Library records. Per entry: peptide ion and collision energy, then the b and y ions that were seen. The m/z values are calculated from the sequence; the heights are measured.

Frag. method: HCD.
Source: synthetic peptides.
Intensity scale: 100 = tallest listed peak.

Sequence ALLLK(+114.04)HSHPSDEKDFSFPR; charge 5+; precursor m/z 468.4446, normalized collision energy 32
(175.119, 18) "y1"
(185.128, 34) "b2"
(210.124, 2) "y3 2+"
(272.172, 45) "y2"
(298.213, 7) "b3"
(419.240, 33) "y3"
(442.210, 31) "y11 3+"
(448.735, 8) "y7 2+"
(506.272, 100) "y4"
(513.256, 17) "y8 2+"
(516.907, 4) "y13 3+"
(562.594, 14) "y14 3+"
(570.770, 13) "y9 2+"
(614.286, 32) "y10 2+"
(643.306, 30) "y15 3+"
(653.341, 72) "y5"
(662.812, 72) "y11 2+"
(681.001, 25) "y16 3+"
(718.696, 5) "y17 3+"
(731.341, 12) "y12 2+"
(768.367, 67) "y6"
(774.857, 16) "y13 2+"
(843.387, 20) "y14 2+"
(896.462, 11) "y7"
(1025.505, 9) "y8"
(1140.532, 4) "y9"
(1227.564, 5) "y10"
(1324.617, 9) "y11"

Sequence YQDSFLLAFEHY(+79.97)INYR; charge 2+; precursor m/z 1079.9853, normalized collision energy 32
(175.119, 13) "y1"
(292.129, 28) "b2"
(407.156, 11) "b3"
(452.225, 11) "y3"
(494.188, 12) "b4"
(565.309, 11) "y4"
(646.777, 16) "y9 2+"
(754.341, 13) "b6"
(759.861, 15) "y11 2+"
(808.339, 24) "y5"
(876.911, 22) "y13 2+"
(934.424, 18) "y14 2+"
(945.398, 43) "y6"
(1074.440, 19) "y7"
(1221.509, 71) "y8"
(1292.546, 100) "y9"
(1405.630, 52) "y10"
(1518.714, 21) "y11"

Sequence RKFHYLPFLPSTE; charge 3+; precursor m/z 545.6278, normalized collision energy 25
(148.060, 18) "y1"
(249.108, 20) "y2"
(336.140, 2) "y3"
(366.701, 2) "b5 2+"
(423.243, 15) "b6 2+"
(433.193, 23) "y4"
(471.769, 2) "b7 2+"
(545.303, 32) "b8 2+"
(601.845, 100) "b9 2+"
(650.372, 7) "b10 2+"
(693.888, 15) "b11 2+"
(744.411, 7) "b12 2+"
(845.478, 5) "b6"
(1202.683, 2) "b9"

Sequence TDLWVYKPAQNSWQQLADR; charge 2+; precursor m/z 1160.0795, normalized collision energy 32
(175.119, 12) "y1"
(217.082, 5) "b2"
(330.166, 29) "b3"
(361.183, 4) "y3"
(474.267, 3) "y4"
(516.245, 35) "b4"
(602.326, 3) "y5"
(615.314, 25) "b5"
(707.347, 8) "y12 2+"
(730.384, 3) "y6"
(771.395, 12) "y13 2+"
(778.377, 6) "b6"
(852.926, 7) "y14 2+"
(902.460, 5) "y15 2+"
(916.464, 2) "y7"
(995.500, 3) "y16 2+"
(1003.496, 4) "y8"
(1052.042, 7) "y17 2+"
(1117.538, 6) "y9"
(1245.597, 4) "y10"
(1316.634, 5) "y11"
(1413.687, 100) "y12"
(1541.782, 13) "y13"
(1704.845, 17) "y14"
(1803.914, 3) "y15"

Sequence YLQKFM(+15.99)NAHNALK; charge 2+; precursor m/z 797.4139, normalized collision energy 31
(147.113, 43) "y1"
(260.197, 44) "y2"
(277.155, 99) "b2"
(331.234, 34) "y3"
(405.213, 60) "b3"
(445.277, 72) "y4"
(533.308, 29) "b4"
(582.336, 70) "y5"
(595.311, 68) "y10 2+"
(632.301, 87) "b10 2+"
(653.373, 41) "y6"
(659.340, 22) "y11 2+"
(667.819, 69) "b11 2+"
(680.377, 45) "b5"
(715.882, 29) "y12 2+"
(724.361, 40) "b12 2+"
(914.451, 40) "y8"
(1061.520, 100) "y9"
(1189.615, 63) "y10"

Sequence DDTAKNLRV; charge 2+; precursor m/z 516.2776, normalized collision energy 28
(118.086, 10) "y1"
(231.061, 25) "b2"
(274.187, 100) "y2"
(315.208, 16) "y5 2+"
(332.109, 23) "b3"
(350.727, 11) "y6 2+"
(379.688, 6) "b7 2+"
(387.271, 12) "y3"
(401.251, 100) "y7 2+"
(403.146, 6) "b4"
(457.738, 38) "b8 2+"
(458.764, 58) "y8 2+"
(501.314, 60) "y4"
(531.241, 10) "b5"
(629.409, 52) "y5"
(645.284, 14) "b6"
(700.446, 45) "y6"
(758.368, 21) "b7"
(801.494, 20) "y7"
(916.521, 4) "y8"

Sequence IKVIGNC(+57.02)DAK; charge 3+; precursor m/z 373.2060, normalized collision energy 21
(147.113, 9) "y1"
(218.150, 39) "y2"
(242.186, 16) "b2"
(247.107, 9) "y4 2+"
(304.129, 5) "y5 2+"
(313.205, 3) "b6 2+"
(332.640, 7) "y6 2+"
(333.177, 14) "y3"
(341.255, 10) "b3"
(389.182, 4) "y7 2+"
(438.716, 4) "y8 2+"
(450.734, 4) "b8 2+"
(454.339, 7) "b4"
(486.253, 1) "b9 2+"
(493.208, 43) "y4"
(502.763, 100) "y9 2+"
(511.360, 10) "b5"
(607.250, 11) "y5"
(625.403, 2) "b6"
(664.272, 23) "y6"
(777.356, 9) "y7"
(876.424, 4) "y8"